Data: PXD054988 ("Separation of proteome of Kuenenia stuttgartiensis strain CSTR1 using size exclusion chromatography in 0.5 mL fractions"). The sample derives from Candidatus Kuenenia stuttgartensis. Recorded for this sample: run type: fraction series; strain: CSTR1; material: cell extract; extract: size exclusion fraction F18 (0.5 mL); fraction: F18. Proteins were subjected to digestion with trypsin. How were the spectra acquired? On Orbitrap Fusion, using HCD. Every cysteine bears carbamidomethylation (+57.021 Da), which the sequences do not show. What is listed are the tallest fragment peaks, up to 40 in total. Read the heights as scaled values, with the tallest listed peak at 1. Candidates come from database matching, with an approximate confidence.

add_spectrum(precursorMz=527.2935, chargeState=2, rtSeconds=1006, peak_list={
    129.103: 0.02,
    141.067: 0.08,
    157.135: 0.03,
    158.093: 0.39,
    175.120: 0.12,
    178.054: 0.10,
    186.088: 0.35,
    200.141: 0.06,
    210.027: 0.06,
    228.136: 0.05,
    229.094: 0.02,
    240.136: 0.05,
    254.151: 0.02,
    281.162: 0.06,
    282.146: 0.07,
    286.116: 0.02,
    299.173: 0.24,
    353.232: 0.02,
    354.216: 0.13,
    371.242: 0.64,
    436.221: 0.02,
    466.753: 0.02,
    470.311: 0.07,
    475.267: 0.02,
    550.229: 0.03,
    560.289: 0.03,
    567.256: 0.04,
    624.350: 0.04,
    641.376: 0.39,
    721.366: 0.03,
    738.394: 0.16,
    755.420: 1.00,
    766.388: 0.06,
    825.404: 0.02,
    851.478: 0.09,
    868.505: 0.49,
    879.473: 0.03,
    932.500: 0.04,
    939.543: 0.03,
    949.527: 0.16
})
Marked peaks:
ion	m/z
y7	755.420
y3	371.242
y8	868.505
a2	158.093
y6	641.376
b2	186.088
b3	299.173
y7-NH3	738.394
y3-NH3	354.216
y1	175.120
y8-NH3	851.478
y4	470.311
b3-NH3	282.146
b3-H2O	281.162
int(LN-CO)	200.141
int(LN)	228.136
y6-NH3	624.350
b6-NH3	567.256
b9	879.473
y9	939.543
int(NN)	229.094
int(GVP)	254.151
y3-H2O	353.232
int(NNG)	286.116
Best candidate: NALNNGVPVR
ID confidence: high, 99%
Calculated mass: 1052.5727 Da | Bond coverage: 7 of 9 | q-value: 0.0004 | Source protein: Ribosome-binding ATPase YchF (ychF, Q1PWD1) | Location: 170-179 | Species: Kuenenia stuttgartiensis | Residues whose order the peaks leave open: N5-G6, P8-V9